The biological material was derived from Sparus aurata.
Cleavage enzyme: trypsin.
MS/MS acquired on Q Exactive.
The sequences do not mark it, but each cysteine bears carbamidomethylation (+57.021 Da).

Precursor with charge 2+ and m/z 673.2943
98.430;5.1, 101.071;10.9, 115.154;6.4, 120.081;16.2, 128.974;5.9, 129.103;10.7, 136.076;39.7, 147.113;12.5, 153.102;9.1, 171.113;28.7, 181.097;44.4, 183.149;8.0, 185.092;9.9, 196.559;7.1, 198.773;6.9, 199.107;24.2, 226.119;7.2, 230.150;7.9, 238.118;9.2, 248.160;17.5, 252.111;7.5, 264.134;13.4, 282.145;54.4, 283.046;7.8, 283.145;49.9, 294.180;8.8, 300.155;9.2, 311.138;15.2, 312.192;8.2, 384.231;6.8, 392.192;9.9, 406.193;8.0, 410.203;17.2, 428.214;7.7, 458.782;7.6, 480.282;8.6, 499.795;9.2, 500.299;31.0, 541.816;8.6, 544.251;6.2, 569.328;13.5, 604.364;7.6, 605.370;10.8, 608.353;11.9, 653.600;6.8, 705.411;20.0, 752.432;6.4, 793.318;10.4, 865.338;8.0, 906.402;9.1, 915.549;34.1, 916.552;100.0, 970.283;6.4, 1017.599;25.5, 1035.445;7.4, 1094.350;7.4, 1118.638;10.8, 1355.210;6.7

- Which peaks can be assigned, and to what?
  a2 = 283.145; immonium Y = 136.076; immonium F = 120.081; b2 = 311.138; y1 = 147.113; y1-18 = 129.103; y7 = 793.318; y8 = 906.402; y4 = 406.193; y9 = 1035.445

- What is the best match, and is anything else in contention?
  YFEIEEEDGSK
Conf.: 99%

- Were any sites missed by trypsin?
  None.

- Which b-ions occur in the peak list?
  b2.

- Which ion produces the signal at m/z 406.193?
  m/z: 406.193 | Ion: y4 | Description: the last 4 residues (DGSK), charge 1+